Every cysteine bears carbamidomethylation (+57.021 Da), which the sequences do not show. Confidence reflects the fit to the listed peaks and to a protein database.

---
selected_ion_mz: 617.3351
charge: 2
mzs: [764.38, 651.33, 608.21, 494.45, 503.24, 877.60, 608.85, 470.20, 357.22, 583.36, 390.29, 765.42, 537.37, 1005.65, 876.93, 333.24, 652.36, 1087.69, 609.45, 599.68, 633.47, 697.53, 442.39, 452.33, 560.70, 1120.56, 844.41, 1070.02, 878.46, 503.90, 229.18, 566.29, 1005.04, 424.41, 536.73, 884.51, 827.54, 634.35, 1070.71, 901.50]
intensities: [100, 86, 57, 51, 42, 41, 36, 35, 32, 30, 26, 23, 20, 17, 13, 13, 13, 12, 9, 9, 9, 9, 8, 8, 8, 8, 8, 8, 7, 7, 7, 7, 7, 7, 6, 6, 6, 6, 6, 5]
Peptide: IDQLLNFGWK
Confidence in the match: 0.99
Calculated mass: 1232.6554 Da; Error: +0.2 ppm; Explained intensity: 79%; Backbone bonds with an ion: 9 of 9; Precursor neutral mass: 1232.656 Da; Order not fixed by the main ion series: none
Assigned peaks:
b2: 229.18
y2: 333.24
b3: 357.22
y3: 390.29
a4: 442.39
b4-H2O: 452.33
b4: 470.20
y8++: 503.24
y4: 537.37
y9++: 560.70
b5-NH3: 566.29
b5: 583.36
parent-H2O++: 608.21
y5: 651.33
y5 isotope: 652.36
b6: 697.53
y6: 764.38
y6 isotope: 765.42
b7-NH3: 827.54
b7: 844.41
y7: 877.60
y7 isotope: 878.46
b8-NH3: 884.51
b8: 901.50
y8: 1005.65
b9-NH3: 1070.71
b9: 1087.69
y9: 1120.56

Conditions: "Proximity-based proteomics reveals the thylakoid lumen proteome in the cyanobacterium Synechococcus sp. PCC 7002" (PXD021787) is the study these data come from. The study covers Synechococcus sp. and Picosynechococcus sp. PCC 7002. APEX2 proximity labelling was used to map the thylakoid lumen proteome of the cyanobacterium Synechococcus sp. PCC 7002. Biotinylated proteins from cells expressing lumen-targeted PsbU-APEX2 were compared with those from cells expressing cytoplasmic GFP-APEX2 (two independent samples each) by label-free proteomics. Experimental condition: strain: PCC 7002; material: cells; medium: A+ medium, 37 °C, continuous light; treatment: biotin-phenol 2.5 mM 30 min then H2O2 10 mM 1 min (APEX2 labelling); extract: streptavidin enrichment of biotinylated proteins, on-bead trypsin digest. The digest was prepared with trypsin. Recorded on Q Exactive HF-X. Fragments were measured at unit resolution, so match them within 0.5 m/z.